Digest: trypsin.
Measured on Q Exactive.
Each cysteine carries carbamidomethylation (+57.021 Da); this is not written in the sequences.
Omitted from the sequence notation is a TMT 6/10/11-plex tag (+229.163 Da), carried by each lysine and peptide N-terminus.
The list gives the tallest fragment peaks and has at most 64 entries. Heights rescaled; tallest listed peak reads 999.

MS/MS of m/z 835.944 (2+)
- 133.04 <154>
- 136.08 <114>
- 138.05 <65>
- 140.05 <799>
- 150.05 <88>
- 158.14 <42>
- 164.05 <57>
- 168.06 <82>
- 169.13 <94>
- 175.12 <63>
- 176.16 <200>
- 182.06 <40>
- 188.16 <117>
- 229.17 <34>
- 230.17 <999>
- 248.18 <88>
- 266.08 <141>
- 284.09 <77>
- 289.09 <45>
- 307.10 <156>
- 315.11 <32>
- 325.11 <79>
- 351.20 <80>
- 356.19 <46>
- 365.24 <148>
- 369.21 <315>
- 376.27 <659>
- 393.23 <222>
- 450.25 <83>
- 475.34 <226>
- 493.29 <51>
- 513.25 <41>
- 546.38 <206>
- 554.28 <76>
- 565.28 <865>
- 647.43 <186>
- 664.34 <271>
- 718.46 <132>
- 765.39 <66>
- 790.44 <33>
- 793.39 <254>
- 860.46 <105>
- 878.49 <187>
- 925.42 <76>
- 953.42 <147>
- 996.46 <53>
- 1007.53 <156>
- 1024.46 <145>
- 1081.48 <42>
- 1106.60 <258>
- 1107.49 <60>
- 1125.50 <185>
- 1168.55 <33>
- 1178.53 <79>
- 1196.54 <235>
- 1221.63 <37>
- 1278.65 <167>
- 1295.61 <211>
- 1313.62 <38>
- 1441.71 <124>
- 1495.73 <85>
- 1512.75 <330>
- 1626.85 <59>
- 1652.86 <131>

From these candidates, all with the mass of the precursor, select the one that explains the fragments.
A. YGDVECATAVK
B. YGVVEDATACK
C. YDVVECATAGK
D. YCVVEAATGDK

The answer is YGDVECATAVK, option A. b and y ions that find a matching peak: 20 for A, 6 for B, 4 for C and 4 for D.

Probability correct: 99%
Fragment matches:
376.27 → y1 +K
475.34 → y2 +V
546.38 → y3 +A
647.43 → y4 +T
718.46 → y5 +A
878.49 → y6 +C
1007.53 → y7 +E
1106.60 → y8 +V
1221.63 → y9 +D
1278.65 → y10 +G
393.23 → b1 +Y
450.25 → b2 +G
565.28 → b3 +D
664.34 → b4 +V
793.39 → b5 +E
953.42 → b6 +C
1024.46 → b7 +A
1125.50 → b8 +T
1196.54 → b9 +A
1295.61 → b10 +V
1107.49 → b8-H2O
1178.53 → b9-H2O
365.24 → a1
765.39 → a5
925.42 → a6
996.46 → a7
1168.55 → a9
133.04 → immonium C(cam)
136.08 → immonium Y
230.17 → cleaved tag